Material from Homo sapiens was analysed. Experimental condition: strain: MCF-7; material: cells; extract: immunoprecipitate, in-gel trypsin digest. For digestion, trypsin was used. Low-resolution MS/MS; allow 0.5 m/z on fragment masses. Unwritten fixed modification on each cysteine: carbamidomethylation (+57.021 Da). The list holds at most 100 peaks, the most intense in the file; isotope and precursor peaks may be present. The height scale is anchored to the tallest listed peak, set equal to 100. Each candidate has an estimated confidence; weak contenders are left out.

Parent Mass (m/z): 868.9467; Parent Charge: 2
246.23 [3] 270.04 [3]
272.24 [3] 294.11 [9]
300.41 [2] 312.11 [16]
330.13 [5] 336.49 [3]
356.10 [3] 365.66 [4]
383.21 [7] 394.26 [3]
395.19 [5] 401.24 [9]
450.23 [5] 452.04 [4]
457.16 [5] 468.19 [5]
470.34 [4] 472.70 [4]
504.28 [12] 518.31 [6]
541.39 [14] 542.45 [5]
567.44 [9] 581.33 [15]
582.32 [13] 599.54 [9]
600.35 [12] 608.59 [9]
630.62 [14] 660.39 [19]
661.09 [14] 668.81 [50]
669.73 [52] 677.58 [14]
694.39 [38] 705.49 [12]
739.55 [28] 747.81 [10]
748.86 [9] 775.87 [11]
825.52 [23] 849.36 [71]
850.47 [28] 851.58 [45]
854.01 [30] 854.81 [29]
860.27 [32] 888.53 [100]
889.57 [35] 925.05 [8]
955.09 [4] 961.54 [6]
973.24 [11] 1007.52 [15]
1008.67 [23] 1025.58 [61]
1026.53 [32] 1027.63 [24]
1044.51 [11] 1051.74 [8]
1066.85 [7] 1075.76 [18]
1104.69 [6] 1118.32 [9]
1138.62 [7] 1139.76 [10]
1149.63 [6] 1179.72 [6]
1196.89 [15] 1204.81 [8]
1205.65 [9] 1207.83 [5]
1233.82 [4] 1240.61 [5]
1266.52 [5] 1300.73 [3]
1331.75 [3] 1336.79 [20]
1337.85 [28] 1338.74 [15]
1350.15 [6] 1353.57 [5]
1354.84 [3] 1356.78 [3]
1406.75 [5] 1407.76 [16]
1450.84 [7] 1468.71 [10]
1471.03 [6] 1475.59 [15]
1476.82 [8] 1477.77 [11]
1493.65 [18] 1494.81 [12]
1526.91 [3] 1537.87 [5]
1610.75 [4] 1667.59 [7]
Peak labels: 541.39: y5, 888.53: y8 +PYS, 1025.58: y9 +H, 1138.62: y10 +L, 1336.79: y12 +PT, 668.81: y12(2+), 1407.76: y13 +A, 1494.81: y14 +S, 330.13: b3 +[Delta:H(2)C(2)]-SES, 401.24: b4 +A, 849.36: b8, 1406.75: b13, 1493.65: b14 +S, 1007.52: y9-H2O, 504.28: y9-H2O(2+), 1477.77: y14-NH3, 312.11: b3-H2O, 383.21: b4-H2O, 581.33: b6-H2O, 694.39: b7-H2O, 470.34: a5, 860.27: prec-H2O(2+), 542.45: y5 isotope, 850.47: b8 isotope, 889.57: y8 isotope, 1026.53: y9 isotope
Ranking:
1) [Delta:H(2)C(2)]-SESAPTLHPYSPLSPK, probability 0.75
Measured neutral mass: 1735.879 Da